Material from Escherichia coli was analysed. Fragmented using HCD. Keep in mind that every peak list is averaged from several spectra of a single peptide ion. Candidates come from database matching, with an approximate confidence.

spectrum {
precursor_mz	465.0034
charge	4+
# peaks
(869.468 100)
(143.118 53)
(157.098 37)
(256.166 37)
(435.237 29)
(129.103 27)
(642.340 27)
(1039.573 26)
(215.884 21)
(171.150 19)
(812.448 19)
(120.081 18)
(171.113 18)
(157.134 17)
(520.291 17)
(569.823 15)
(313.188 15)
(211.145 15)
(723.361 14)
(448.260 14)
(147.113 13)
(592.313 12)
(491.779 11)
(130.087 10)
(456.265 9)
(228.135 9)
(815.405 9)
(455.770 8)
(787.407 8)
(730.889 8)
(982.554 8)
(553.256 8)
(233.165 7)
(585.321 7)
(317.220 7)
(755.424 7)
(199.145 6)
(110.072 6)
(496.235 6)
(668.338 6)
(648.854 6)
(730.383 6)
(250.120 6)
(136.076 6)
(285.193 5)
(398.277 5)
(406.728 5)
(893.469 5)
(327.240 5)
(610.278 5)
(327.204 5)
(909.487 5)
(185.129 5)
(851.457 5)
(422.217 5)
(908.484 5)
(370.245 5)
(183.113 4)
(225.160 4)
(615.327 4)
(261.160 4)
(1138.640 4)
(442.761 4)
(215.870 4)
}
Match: VAINYLFQHRPQWGK
Confidence: 99%
Mods: none | Calculated mass: 1855.9846 Da | Source protein: Phosphoglucomutase (pgm, P36938) | Location: 327-341 | Species: Escherichia coli
Matched peaks: H immonium = 110.07 | F immonium = 120.08 | y1-H2O+ = 129.10 | y1-NH3+ = 130.09 | Y immonium = 136.08 | a2+ = 143.12 | y1+ = 147.11 | b2+ = 171.11 | y9++ = 592.31 | y5+ = 615.33 | y10++ = 648.85 | y11++ = 730.38 | y11++ M+1 = 730.89 | y12++ = 787.41 | y7+ = 908.48 | y7+ M+1 = 909.49